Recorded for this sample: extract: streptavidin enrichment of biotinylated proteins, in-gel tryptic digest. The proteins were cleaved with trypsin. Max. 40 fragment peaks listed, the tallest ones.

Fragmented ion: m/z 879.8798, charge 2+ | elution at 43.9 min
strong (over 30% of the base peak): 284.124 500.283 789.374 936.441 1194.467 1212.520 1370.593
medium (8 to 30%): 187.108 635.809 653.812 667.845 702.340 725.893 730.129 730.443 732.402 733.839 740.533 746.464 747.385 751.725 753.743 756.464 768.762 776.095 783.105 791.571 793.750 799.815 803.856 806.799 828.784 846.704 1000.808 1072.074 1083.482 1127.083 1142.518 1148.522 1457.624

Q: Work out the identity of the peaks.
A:
500.283  y4
702.340  y6 +SD
789.374  y7 +S
936.441  y8 +F
1083.482  y9 +M(ox)
1212.520  y10 +E
1370.593  y12 +SA
1457.624  y13 +S
1148.522  y10-64
284.124  b3-18
187.108  int(SV)

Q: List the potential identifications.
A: DSVSSAEM(ox)FSSDPVER
Confidence: very high, 99%

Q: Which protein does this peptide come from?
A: Acetyl-CoA carboxylase ACC1 (ACC1, S8FE00), residues 2202 to 2217.

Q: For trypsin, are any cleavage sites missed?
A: No missed sites.